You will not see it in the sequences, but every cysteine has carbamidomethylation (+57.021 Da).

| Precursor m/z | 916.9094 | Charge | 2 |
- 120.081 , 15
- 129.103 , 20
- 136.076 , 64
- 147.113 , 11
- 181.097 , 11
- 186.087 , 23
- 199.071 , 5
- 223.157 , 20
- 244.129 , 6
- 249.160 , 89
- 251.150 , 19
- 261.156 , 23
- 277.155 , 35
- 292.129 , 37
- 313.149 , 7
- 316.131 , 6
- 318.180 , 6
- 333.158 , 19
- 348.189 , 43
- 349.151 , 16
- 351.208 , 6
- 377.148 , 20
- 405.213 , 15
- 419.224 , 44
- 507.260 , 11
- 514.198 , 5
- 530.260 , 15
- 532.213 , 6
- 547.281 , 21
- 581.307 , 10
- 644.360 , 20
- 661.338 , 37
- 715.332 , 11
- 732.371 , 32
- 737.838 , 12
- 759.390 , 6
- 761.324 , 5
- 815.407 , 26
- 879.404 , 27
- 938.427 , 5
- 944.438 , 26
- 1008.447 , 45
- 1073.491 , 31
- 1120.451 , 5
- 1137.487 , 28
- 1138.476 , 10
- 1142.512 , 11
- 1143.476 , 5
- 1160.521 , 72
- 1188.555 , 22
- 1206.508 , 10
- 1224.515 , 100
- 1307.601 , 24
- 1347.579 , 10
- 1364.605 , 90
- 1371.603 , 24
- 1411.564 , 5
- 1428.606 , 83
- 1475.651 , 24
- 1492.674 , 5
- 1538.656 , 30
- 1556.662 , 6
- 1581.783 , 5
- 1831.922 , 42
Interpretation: LYQGFSEEM[Oxidation]ANQASNK (0.99)
PTMs: oxidation on M9
Calculated mass: 1831.8047 Da
Precursor mass error: -0.2 ppm
Explained intensity: 78%
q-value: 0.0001
Organism: Trichoplusia ni
Precursor neutral mass: 1831.804 Da
Order not fixed by the main ion series: L1-Y2
Peaks accounted for: 147.113 = y1 +K, 261.156 = y2 +N, 348.189 = y3 +S, 419.224 = y4 +A, 547.281 = y5 +Q, 661.338 = y6 +N, 732.371 = y7 +A, 879.404 = y8 +M[Oxidation], 1008.447 = y9 +E, 1137.487 = y10 +E, 1224.515 = y11 +S, 1371.603 = y12 +F, 1428.606 = y13 +G, 1556.662 = y14 +Q, 277.155 = b2 +LY, 405.213 = b3 +Q, 129.103 = y1-18, 244.129 = y2-17, 530.260 = y5-17, 715.332 = y7-17, 815.407 = y8-64, 944.438 = y9-64, 1073.491 = y10-64, 1120.451 = y10-17, 1160.521 = y11-64, 1206.508 = y11-18, 1364.605 = y13-64, 1411.564 = y13-17, 1492.674 = y14-64, 1538.656 = y14-18, 249.160 = a2, 186.087 = QG internal, 292.129 = YQ internal, 333.158 = QGF internal, 349.151 = YQG internal, 120.081 = immonium F, 136.076 = immonium Y

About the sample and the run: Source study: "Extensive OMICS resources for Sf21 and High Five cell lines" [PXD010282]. The study's record names Spodoptera frugiperda and Trichoplusia ni. The peptides result from digestion with trypsin. Where isotope peaks gave a fragment's charge, it was converted to its singly charged m/z.